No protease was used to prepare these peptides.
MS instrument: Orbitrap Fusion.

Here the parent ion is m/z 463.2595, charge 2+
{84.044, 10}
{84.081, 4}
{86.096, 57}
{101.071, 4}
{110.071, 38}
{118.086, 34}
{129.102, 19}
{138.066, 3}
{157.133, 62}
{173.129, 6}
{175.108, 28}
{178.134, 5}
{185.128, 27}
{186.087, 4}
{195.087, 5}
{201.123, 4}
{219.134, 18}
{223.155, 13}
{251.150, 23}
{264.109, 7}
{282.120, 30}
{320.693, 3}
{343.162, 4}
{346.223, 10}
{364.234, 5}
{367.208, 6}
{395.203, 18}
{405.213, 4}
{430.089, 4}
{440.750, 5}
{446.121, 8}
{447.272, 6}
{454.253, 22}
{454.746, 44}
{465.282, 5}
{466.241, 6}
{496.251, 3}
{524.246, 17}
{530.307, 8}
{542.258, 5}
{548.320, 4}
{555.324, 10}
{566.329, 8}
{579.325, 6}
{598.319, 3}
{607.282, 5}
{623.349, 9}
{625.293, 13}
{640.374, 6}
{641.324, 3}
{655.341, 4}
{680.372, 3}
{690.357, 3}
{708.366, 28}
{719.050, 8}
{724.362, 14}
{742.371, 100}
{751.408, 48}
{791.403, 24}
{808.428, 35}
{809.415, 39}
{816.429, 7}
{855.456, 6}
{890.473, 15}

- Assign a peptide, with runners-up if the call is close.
  HLLTTGQGV
Match probability: 99%

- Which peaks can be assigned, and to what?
  118.086 -> y1; 175.108 -> y2; 251.150 -> b2; 364.234 -> b3; 465.282 -> b4; 566.329 -> b5; 623.349 -> b6; 751.408 -> b7; 808.428 -> b8; 343.162 -> y4-17; 346.223 -> b3-18; 447.272 -> b4-18; 548.320 -> b5-18; 791.403 -> b8-17; 223.155 -> a2; 454.253 -> precursor-18(2+); 454.746 -> precursor-17(2+); 186.087 -> int GQ; 84.044 -> imm(Q-17); 86.096 -> imm(L/I); 101.071 -> imm(Q); 110.071 -> imm(H)
Probably co-isolated: ALSGHLETV/2 at m/z 463.75, with 185.128 -> b2; 219.134 -> y2; 466.241 -> b5; 579.325 -> b6; 598.319 -> y5; 655.341 -> y6; 708.366 -> b7; 742.371 -> y7; 809.415 -> b8; 855.456 -> y8